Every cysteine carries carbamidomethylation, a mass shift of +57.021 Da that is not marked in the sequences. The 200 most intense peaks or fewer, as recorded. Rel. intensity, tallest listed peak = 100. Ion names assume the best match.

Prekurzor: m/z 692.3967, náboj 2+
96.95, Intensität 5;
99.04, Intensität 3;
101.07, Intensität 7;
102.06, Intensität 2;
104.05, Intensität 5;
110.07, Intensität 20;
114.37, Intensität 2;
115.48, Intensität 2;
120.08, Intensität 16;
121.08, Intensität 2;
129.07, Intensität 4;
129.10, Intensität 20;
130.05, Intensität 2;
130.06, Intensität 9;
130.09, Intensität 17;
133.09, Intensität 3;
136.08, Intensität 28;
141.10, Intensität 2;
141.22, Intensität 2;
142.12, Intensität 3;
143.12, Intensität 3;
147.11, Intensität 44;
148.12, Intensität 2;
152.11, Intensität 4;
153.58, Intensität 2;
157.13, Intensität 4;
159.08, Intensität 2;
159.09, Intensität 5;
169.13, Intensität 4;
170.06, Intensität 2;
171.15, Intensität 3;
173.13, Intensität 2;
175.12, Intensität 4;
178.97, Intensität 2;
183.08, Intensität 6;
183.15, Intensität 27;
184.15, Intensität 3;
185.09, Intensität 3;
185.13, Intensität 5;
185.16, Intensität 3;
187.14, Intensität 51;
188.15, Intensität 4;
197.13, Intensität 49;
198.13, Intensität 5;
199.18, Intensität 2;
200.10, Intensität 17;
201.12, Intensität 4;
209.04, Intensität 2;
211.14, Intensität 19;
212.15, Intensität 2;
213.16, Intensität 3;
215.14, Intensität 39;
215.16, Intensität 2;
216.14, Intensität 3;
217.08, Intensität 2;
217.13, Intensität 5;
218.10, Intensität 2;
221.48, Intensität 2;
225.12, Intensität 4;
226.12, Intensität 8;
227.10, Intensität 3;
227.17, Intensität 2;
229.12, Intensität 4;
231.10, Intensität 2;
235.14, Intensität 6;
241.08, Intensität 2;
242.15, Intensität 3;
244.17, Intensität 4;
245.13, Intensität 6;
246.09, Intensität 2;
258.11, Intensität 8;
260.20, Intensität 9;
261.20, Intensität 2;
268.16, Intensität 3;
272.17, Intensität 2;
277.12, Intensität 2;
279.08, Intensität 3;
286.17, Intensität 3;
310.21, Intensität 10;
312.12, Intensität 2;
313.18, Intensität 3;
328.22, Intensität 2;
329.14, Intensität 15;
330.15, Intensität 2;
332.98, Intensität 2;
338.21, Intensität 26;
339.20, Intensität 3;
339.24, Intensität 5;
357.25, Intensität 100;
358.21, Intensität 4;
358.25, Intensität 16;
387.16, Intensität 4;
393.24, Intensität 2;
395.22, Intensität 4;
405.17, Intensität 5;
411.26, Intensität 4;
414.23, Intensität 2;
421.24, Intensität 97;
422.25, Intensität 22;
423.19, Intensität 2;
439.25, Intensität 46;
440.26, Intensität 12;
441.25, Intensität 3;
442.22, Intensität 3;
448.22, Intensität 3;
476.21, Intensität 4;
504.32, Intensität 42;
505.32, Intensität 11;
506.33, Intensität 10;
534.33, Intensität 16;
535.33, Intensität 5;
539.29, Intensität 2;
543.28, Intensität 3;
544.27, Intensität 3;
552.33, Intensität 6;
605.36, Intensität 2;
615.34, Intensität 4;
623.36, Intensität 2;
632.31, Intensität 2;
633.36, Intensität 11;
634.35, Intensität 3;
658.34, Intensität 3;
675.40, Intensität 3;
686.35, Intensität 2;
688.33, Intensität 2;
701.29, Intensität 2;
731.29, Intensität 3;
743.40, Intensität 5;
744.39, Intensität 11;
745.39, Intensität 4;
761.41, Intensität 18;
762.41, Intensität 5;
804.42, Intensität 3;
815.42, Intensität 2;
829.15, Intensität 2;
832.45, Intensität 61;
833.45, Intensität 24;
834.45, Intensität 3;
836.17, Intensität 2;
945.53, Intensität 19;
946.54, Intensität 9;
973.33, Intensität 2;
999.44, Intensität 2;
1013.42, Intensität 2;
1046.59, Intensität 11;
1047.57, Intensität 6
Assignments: 147.11 y1 +K | 260.20 y2 +I | 357.25 y3 +P | 504.32 y4 +F | 633.36 y5 +E | 761.41 y6 +Q | 832.45 y7 +A | 945.53 y8 +L | 1046.59 y9 +T | 225.12 b2 +(-17.03)-QI | 338.21 b3 +L | 439.25 b4 +T | 552.33 b5 +L | 129.10 y1-H2O | 130.09 y1-NH3 | 339.24 y3-H2O | 615.34 y5-H2O | 744.39 y6-NH3 | 815.42 y7-NH3 | 421.24 b4-H2O | 534.33 b5-H2O | 605.36 b6-H2O | 197.13 a2 | 310.21 a3 | 411.26 a4 | 157.13 internal LA-CO | 183.15 internal PI-CO | 185.13 internal LA | 187.14 internal LT-CO | 199.18 internal IL-CO | 200.10 internal AQ | 211.14 internal PI | 215.14 internal LT | 217.13 internal FP-CO | 227.17 internal IL | 245.13 internal FP | 258.11 internal QE | 268.16 internal TLA-H2O | 277.12 internal EF | 286.17 internal TLA | 313.18 internal LAQ | 328.22 internal ILT | 329.14 internal AQE | 358.21 internal FPI | 387.16 internal QEF-H2O | 405.17 internal QEF | 414.23 internal TLAQ | 476.21 internal AQEF | 101.07 immonium Q | 102.06 immonium E | 120.08 immonium F | 121.08 immonium F 13C | 148.12 y1 13C | 184.15 internal PI-CO 13C | 188.15 internal LT-CO 13C | 198.13 a2 13C | 212.15 internal PI 13C | 216.14 internal LT 13C | 261.20 y2 13C | 330.15 internal AQE 13C | 358.25 y3 13C | 422.25 b4-H2O 13C | 440.26 b4 13C | 505.32 y4 13C | 535.33 b5-H2O 13C | 762.41 y6 13C | 833.45 y7 13C | 946.54 y8 13C
Peptide: (-17.03)-QILTLAQEFPIK 99%
Modifications: cyclisation to pyroglutamate on the N-terminus
Chemical formula: C66H106N14O18
Monoisotopic mass: 1382.7810 Da
Error: -1.5 ppm
Explained intensity: 78%
Bond coverage: 10 of 11
Protein: Phosphoribosylformylglycinamidine cyclo-ligase (purM, A0A0K2G9D1)
Neutral mass: 1382.779 Da
Order not fixed by the main ion series: Q1-I2

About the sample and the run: In terms of species, the sample is from Nitrospira moscoviensis. Conditions of this sample: run type: fraction series; strain: M-1; genome: NZ_CP011801.1; material: cells; medium: NOB mineral salts medium with nitrite; setting: membrane bioreactor, steady state; extract: soluble protein fraction, high pH reversed-phase fractionated; fraction: high pH fraction 6. Proteins were proteolysed with trypsin. The instrument used was Q Exactive.